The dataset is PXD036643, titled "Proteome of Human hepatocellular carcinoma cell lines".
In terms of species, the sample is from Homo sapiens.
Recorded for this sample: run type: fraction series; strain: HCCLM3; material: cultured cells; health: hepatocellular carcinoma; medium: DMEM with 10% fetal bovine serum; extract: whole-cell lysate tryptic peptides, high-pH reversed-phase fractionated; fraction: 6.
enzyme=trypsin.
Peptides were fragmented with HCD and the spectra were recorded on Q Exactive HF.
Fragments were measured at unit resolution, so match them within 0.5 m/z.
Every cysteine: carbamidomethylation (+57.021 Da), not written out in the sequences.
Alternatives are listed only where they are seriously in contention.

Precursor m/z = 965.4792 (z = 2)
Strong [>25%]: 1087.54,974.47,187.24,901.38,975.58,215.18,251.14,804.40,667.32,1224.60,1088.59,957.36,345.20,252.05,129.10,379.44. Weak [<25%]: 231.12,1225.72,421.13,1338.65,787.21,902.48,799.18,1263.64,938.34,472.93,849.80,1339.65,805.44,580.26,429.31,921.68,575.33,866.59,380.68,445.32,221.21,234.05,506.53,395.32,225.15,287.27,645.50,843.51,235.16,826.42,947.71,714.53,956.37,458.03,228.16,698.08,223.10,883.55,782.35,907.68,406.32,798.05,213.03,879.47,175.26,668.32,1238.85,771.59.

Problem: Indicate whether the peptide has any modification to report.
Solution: No reportable modification.

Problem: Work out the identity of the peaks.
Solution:
580.26,y5
667.32,y6 +S
804.40,y7 +H
974.47,y9 +GL
1087.54,y10 +L
1224.60,y11 +H
1338.65,y12 +N
215.18,b2 +TL
843.51,b7
1263.64,b11
445.32,b4-H2O
826.42,b7-NH3
187.24,a2
668.32,y6 iso1
805.44,y7 iso1
975.58,y9 iso1
1088.59,y10 iso1
1225.72,y11 iso1
1339.65,y12 iso1

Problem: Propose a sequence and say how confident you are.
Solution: TLFTENHLGLHSGNFSR - 99%

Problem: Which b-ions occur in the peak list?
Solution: b2, b7 and b11.

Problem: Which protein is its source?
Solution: Protein FAM83D (FAM83D, Q9H4H8), residues 553 to 569.

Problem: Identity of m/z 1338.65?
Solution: m/z 1338.65 is identified as y12, representing the last 12 residues (NHLGLHSGNFSR), charge 1+.

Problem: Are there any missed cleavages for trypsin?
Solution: The peptide contains none.